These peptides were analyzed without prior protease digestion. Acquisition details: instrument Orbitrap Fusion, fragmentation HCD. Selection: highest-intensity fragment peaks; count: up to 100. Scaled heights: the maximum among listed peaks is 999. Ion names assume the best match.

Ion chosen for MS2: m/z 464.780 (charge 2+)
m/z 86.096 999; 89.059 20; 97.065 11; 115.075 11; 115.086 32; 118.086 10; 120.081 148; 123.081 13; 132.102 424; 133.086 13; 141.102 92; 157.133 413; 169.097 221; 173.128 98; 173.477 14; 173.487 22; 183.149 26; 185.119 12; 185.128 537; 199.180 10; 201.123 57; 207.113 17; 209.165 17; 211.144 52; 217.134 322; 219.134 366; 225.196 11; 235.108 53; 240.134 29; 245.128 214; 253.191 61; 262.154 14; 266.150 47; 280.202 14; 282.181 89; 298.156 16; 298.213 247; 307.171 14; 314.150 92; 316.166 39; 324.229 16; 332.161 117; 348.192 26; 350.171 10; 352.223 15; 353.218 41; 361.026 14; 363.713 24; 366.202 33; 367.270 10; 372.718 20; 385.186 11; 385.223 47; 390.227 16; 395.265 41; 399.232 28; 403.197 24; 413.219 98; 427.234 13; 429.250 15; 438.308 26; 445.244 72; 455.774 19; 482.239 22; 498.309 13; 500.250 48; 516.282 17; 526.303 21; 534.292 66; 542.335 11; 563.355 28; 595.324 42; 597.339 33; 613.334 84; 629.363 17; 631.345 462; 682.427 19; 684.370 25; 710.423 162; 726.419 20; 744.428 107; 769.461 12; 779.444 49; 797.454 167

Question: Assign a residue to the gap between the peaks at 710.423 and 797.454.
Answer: That is a gap of 87.031, so it matches serine (S) (residue mass 87.032).

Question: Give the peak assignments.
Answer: y1 +L at 132.102, y2 +S at 219.134, y3 +F at 366.202, y5 +AP at 534.292, y6 +P at 631.345, y7 +L at 744.428, b2 +AL at 185.128, b3 +L at 298.213, b4 +P at 395.265, b6 +AP at 563.355, b7 +F at 710.423, b8 +S at 797.454, y2-H2O at 201.123, y3-H2O at 348.192, y4-H2O at 445.244, y5-H2O at 516.282, y6-H2O at 613.334, y7-H2O at 726.419, b3-H2O at 280.202, b8-H2O at 779.444, a2 at 157.133, a4 at 367.270, a7 at 682.427, a8 at 769.461, precursor-H2O^2 at 455.774, PA-CO internal at 141.102, PA internal at 169.097, LP-CO internal at 183.149, FS-CO internal at 207.113, LP internal at 211.144, PF-CO internal at 217.134, FS internal at 235.108, PF internal at 245.128, PAP internal at 266.150, LPA internal at 282.181, PFS-H2O internal at 314.150, APF internal at 316.166, LLP internal at 324.229, PFS internal at 332.161, APFS internal at 403.197, PAPF internal at 413.219, PAPFS internal at 500.250, immonium L/I at 86.096, immonium F at 120.081

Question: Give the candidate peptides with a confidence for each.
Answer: ALLPAPFSL
Reliability: near certain
Could also be: none

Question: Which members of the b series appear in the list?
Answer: b2, b3, b4, b6, b7 and b8.

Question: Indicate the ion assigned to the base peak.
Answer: m/z: 86.096 | Ion: immonium L/I | Description: the immonium ion of leucine or isoleucine

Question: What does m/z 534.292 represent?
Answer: The signal at m/z 534.292 corresponds to y5, namely the last 5 residues (APFSL), charge 1+.